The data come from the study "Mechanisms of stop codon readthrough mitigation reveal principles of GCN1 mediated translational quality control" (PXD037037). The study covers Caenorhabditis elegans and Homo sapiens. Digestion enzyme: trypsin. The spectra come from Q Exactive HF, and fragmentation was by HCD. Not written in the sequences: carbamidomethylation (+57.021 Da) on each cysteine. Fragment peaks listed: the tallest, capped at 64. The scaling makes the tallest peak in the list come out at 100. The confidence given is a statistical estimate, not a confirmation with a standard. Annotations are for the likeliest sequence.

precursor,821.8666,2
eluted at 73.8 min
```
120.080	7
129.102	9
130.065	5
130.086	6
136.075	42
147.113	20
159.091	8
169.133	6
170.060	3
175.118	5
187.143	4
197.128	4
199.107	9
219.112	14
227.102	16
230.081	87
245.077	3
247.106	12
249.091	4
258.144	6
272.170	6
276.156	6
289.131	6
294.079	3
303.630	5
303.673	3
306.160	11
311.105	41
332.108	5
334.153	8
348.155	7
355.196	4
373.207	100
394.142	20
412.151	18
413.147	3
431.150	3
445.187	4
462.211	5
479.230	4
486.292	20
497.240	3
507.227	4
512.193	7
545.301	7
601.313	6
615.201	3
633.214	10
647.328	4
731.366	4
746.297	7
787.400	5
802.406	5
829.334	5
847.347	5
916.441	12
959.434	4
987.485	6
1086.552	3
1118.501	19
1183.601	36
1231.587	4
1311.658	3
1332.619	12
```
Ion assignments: 147.11 [y1 +K] | 276.16 [y2 +E] | 373.21 [y3 +P] | 486.29 [y4 +I] | 601.31 [y5 +D] | 787.40 [y6 +W] | 916.44 [y7 +E] | 1118.50 [y9 +SD] | 1231.59 [y10 +I] | 1332.62 [y11 +T] | 311.11 [b2 +YM(ox)] | 412.15 [b3 +T] | 129.10 [y1-H2O] | 130.09 [y1-NH3] | 258.14 [y2-H2O] | 355.20 [y3-H2O] | 247.11 [b2-CH4SO] | 348.16 [b3-CH4SO] | 394.14 [b3-H2O] | 507.23 [b4-H2O] | 199.11 [int(PE-CO)] | 227.10 [int(PE)] | 245.08 [int(DE)] | 249.09 [int(M(ox)T)] | 332.11 [int(SDE)] | 136.08 [Imm-Y] | 159.09 [Imm-W]
Suggested sequence: YM(ox)TISDEWDIPEK
Est. probability: 99%
Competing matches: nothing close
Molecular formula: C73H107N15O26S
Monoisotopic mass: 1641.7232 Da
Intensity explained: 57%
Bond coverage: 10 of 12
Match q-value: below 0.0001
Protein match: Eukaryotic translation initiation factor 3 subunit B (EIF3B, P55884)